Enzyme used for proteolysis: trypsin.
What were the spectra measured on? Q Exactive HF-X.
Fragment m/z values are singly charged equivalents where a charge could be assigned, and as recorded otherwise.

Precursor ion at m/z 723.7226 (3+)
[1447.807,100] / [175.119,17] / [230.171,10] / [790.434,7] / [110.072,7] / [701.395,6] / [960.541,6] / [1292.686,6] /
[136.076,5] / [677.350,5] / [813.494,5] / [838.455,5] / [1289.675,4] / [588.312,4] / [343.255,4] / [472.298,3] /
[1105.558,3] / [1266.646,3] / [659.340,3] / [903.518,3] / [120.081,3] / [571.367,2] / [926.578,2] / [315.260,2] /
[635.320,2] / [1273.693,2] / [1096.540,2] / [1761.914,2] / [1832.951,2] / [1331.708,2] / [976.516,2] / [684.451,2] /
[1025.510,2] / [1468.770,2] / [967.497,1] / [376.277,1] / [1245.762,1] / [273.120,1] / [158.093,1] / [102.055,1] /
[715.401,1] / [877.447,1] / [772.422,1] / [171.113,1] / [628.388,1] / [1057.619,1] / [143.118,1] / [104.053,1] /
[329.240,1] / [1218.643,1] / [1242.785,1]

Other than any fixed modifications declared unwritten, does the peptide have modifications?
Yes, as follows: a TMT 6/10/11-plex tag on the N-terminus and carbamidomethylation on C2.

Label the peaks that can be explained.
[(175.119, "y1 +R"), (588.312, "y5"), (701.395, "y6 +L"), (838.455, "y7 +H"), (967.497, "y8 +E"), (1096.540, "y9 +E"), (1266.646, "y11 +GL"), (329.240, "b1 +(+229.16)-V"), (677.350, "b4 +C(+57.02)ST"), (790.434, "b5 +L"), (903.518, "b6 +L"), (960.541, "b7 +G"), (1331.708, "b10 +LEE"), (1468.770, "b11 +H"), (158.093, "y1-17"), (273.120, "y2-17"), (659.340, "b4-18"), (772.422, "b5-18"), (102.055, "Imm-E"), (110.072, "Imm-H"), (230.171, "intact tag")]

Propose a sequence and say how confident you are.
(+229.16)-VC(+57.02)STLLGLEEHLNALDR, 99%

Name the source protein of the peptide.
Triokinase/FMN cyclase (TKFC, Q3LXA3), residues 381 to 397.

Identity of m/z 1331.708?
The identity of the m/z 1331.708 peak is b10: the first 10 residues (VCSTLLGLEE), charge 1+.

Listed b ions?
b1, b4, b5, b6, b7, b10 and b11.

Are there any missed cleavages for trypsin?
Missed sites: 0.